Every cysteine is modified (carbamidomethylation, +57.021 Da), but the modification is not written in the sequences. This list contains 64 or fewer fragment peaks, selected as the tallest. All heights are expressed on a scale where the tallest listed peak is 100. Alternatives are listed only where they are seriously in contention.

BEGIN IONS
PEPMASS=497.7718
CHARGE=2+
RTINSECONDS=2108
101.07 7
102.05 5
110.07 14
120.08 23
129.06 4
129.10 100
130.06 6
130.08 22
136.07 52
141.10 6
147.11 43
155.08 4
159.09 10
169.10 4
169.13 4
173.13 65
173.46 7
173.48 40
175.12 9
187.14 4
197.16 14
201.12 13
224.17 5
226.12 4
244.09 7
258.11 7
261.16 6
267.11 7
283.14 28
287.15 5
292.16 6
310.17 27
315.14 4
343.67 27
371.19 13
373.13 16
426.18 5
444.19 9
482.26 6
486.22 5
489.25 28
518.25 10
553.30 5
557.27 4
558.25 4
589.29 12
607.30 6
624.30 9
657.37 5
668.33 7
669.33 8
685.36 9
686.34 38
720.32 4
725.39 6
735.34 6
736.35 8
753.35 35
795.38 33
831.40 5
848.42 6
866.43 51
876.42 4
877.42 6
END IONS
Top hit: KLEQWYK
Certainty: 0.99
Competing matches: nothing close
Calculated mass: 993.5284 Da
Precursor error: +0.7 ppm
Backbone bonds with an ion: 5 of 6
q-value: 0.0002
Observed mass: 993.529 Da
Order not fixed by the main ion series: Q4-W5
Matched peaks: 129.10 y1-18 | 136.07 imm(Y) | 866.43 y6 | 147.11 y1 | 753.35 y5 | 489.25 prec-17(2+) | 310.17 y2 | 130.08 y1-17 | 371.19 int(LEQ) | 159.09 imm(W) | 685.36 b5 | 624.30 y4 | 668.33 b5-17 | 101.07 imm(Q) | 848.42 b6 | 292.16 y2-18 | 482.26 b4-17 | 735.34 y5-18 | 224.17 b2-18 | 102.05 imm(E) | 831.40 b6-17 | 557.27 int(LEQW)

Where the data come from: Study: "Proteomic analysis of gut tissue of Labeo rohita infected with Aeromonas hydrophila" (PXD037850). The sample was sourced from Labeo rohita. Recorded for this sample: material: intestine tissue; treatment: vehicle (PBS injection); time: 48 hours post infection. The protease here was trypsin. Spectra were recorded on Orbitrap Fusion using HCD fragmentation.